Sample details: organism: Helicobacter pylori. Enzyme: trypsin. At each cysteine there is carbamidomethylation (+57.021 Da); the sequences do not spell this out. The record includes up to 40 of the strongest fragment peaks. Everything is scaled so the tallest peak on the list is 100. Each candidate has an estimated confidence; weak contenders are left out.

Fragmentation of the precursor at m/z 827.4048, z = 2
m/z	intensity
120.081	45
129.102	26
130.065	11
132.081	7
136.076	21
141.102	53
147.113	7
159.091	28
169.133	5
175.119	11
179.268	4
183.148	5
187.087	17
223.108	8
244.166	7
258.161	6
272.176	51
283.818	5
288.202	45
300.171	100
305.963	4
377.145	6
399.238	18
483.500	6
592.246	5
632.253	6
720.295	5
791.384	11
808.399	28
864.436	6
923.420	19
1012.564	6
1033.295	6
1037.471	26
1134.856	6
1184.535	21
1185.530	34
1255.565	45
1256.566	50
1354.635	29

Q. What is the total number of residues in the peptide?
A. Residue count: 13.

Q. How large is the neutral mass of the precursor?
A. M = (m/z − 1.00728) × 2 = 1652.795 Da.

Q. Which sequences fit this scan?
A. LWVAFNDYQNDLR, probability 99%

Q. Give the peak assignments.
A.
120.081  imm F
136.076  imm Y
159.091  imm W
175.119  y1
272.176  a2
288.202  y2
300.171  b2
377.145  internal FND
399.238  b3
808.399  y6
923.420  y7
1037.471  y8
1184.535  y9
1255.565  y10
1256.566  y10+i
1354.635  y11